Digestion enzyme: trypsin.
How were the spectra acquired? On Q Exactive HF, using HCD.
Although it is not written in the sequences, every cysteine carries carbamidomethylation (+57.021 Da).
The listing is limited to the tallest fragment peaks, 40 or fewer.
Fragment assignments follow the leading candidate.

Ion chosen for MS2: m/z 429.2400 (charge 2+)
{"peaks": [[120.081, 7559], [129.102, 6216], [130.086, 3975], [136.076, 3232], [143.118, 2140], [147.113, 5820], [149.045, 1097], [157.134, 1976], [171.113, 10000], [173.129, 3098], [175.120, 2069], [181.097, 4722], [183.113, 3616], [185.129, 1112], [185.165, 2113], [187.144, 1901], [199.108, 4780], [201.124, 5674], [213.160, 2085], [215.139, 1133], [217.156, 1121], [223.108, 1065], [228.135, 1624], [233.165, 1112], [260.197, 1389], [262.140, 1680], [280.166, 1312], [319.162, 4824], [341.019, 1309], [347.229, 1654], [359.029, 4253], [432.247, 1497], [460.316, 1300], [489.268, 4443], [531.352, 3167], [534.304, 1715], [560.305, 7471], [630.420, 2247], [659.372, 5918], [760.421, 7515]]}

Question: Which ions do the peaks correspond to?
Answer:
129.10,y1-H2O
130.09,y1-NH3
147.11,y1
171.11,a2
173.13,int. TV-CO
181.10,b2-H2O
183.11,int. TV-H2O
199.11,b2
201.12,int. TV
228.14,int. VAG
262.14,y2
280.17,b3-H2O
319.16,y3
432.25,y4
489.27,y5
560.31,y6
659.37,y7
760.42,y8

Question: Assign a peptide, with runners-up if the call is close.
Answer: PTVAGLGDK
Reliability: 99%
Other possibilities: none in contention

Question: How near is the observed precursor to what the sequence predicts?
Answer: Using the theoretical m/z of 429.2400, one obtains an error of 0.0 ppm.

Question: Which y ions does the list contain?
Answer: y1, y2, y3, y4, y5, y6, y7 and y8.